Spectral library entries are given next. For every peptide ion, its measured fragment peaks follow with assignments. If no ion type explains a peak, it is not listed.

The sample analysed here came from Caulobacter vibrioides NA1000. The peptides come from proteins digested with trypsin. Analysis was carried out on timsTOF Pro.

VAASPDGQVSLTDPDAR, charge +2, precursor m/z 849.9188
329.180 24 b4
458.236 100 y4
541.264 14 b6
573.264 16 y5
674.300 43 y6
685.831 37 y13++
726.333 22 b8
787.393 15 y7
825.406 34 b9
841.399 30 precursor-NH3++
894.426 23 b10-H2O
1370.664 14 y13
1457.698 58 y14
P(correct): 99%